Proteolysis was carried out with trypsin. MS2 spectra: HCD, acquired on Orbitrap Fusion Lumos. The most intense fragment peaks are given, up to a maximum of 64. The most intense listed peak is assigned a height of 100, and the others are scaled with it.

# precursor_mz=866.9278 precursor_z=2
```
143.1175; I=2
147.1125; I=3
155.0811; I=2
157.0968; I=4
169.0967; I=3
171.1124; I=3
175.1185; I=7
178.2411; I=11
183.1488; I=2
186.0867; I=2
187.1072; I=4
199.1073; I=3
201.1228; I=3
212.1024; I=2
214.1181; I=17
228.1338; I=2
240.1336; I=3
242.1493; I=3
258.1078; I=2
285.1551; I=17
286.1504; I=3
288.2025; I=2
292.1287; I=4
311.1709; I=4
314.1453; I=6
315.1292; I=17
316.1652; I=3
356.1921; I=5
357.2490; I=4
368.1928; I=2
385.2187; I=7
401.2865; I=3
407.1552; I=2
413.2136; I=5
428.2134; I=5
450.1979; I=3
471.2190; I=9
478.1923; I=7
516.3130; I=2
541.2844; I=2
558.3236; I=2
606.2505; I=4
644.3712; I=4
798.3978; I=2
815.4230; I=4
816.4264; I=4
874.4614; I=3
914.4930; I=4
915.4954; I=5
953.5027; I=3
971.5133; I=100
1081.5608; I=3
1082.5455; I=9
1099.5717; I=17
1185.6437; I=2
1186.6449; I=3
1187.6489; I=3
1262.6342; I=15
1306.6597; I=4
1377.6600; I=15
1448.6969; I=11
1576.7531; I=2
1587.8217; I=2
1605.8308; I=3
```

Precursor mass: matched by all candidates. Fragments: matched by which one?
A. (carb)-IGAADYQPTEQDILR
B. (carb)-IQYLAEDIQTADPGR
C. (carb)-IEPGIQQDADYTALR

The answer is A. A count of matched b and y ions gives 17 for A, 5 for B and 4 for C.

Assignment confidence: 0.90
Fragment annotation: {"y1": 175.1185, "y2": 288.2025, "y3": 401.2865, "y4": 516.3130, "y5": 644.3712, "y7": 874.4614, "y8": 971.5133, "y9": 1099.5717, "y10": 1262.6342, "y11": 1377.6600, "y12": 1448.6969, "y14": 1576.7531, "b1": 157.0968, "b2": 214.1181, "b3": 285.1551, "b4": 356.1921, "b5": 471.2190, "y8-18": 953.5027, "y9-18": 1081.5608, "y9-17": 1082.5455, "y9-18^2": 541.2844, "internal PT-28": 171.1124, "internal PT": 199.1073, "internal EQ": 258.1078, "internal YQ": 292.1287, "internal GAAD": 315.1292, "internal DYQ": 407.1552, "internal ADYQ": 478.1923}